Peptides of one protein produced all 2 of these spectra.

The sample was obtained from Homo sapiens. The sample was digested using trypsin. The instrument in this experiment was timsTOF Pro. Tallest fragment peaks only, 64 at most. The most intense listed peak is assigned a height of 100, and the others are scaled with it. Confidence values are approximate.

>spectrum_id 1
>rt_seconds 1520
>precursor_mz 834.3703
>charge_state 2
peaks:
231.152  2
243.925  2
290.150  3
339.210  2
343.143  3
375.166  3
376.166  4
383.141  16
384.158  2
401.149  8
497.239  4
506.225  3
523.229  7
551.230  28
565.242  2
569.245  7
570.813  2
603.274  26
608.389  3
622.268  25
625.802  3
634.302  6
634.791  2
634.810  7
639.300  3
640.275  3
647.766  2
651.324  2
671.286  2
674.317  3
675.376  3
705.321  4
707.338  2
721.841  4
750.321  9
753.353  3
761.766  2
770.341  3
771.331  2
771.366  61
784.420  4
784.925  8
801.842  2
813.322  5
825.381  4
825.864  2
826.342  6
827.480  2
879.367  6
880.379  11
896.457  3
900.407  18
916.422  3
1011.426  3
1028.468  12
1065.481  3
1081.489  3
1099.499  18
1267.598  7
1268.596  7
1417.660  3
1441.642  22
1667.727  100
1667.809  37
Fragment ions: 290.150 [y2] | 343.143 [int C(pam)PA] | 383.141 [b3-H2O] | 401.149 [b3] | 497.239 [int PAAQE] | 506.225 [y4] | 551.230 [b5-H2O] | 569.245 [b5] | 603.274 [y5] | 622.268 [b6-H2O] | 634.302 [y12^2] | 634.810 [y12^2+i] | 640.275 [b6] | 674.317 [y6] | 750.321 [b7-H2O] | 753.353 [y7-H2O] | 771.366 [y7] | 825.864 [precursor-NH3^2] | 879.367 [b8-H2O] | 900.407 [y8] | 1011.426 [y9-NH3] | 1028.468 [y9] | 1065.481 [b10] | 1081.489 [y10-H2O] | 1099.499 [y10] | 1267.598 [y12] | 1268.596 [y12+i] | 1441.642 [y13]
Suggested sequence: EPC(pam)PAAQEPAPSEDR [99%]

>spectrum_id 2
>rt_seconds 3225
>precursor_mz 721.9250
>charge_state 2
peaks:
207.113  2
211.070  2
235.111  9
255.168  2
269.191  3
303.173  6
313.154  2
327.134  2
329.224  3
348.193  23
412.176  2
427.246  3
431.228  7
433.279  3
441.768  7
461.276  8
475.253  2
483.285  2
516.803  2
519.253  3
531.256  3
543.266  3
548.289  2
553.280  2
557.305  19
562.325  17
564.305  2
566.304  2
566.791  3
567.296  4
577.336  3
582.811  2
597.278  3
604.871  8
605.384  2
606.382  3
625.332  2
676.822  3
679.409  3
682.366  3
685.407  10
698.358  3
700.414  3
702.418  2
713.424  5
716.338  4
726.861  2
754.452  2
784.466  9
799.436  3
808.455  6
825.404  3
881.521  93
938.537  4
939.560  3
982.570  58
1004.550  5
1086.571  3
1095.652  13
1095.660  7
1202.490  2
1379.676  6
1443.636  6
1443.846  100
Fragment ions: 207.113 [a2] | 235.111 [b2] | 348.193 [b3] | 433.279 [a4] | 461.276 [b4] | 557.305 [y5] | 562.325 [b5] | 604.871 [y11^2] | 685.407 [y6] | 784.466 [y7] | 881.521 [y8] | 982.570 [y9] | 1095.652 [y10]
Suggested sequence: SFLITPVKPAVDR [99%]

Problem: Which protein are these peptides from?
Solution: CRACD-like protein (CRACDL, Q6NV74).

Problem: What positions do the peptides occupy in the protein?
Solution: EPCPAAQEPAPSEDR (665-679), SFLITPVKPAVDR (881-893).

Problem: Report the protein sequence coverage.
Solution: 28 of 962 amino acid residues (3%).